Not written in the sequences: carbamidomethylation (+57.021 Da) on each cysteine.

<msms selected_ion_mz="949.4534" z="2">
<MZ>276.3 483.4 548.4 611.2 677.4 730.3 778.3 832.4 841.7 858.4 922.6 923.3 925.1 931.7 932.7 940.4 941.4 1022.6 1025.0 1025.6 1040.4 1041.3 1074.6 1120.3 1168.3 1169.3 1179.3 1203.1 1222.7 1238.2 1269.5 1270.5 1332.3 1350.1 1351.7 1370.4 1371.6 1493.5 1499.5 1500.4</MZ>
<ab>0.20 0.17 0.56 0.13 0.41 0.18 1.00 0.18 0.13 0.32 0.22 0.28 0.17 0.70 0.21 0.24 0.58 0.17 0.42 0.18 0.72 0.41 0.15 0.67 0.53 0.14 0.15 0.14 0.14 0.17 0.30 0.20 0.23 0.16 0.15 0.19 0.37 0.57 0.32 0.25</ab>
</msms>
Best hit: AEVVETTQVYTEE[Methyl]ETR - 55%; or AEVVETTQVYTEEE[Methyl]TR - 25%; or AEVVETTQVYTE[Methyl]EETR - 5%
Localization is not certain.
Protein match: Plectin (PLEC, Q15149)
Residues: 3686-3701
Protein's organism: Homo sapiens
Observed mass: 1896.892 Da
Labelled peaks under the best match: y2 276.3; y4 548.4; b6-H2O 611.2; y5 677.4; b7 730.3; y6 778.3; b8 858.4; y7-H2O 923.3; y7 941.4; y8 1040.4; y8 iso1 1041.3; b10 1120.3; y9 1168.3; y9 iso1 1169.3; y10 1269.5; y10 iso1 1270.5; y11 1370.4; b13 1493.5; y12 1499.5; y12 iso1 1500.4

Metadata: In terms of species, the sample is from Homo sapiens. Conditions of this sample: strain: MCF-7; material: cells; extract: immunoprecipitate, in-gel trypsin digest. Cleavage enzyme: trypsin. Fragments were measured at unit resolution, so match them within 0.5 m/z.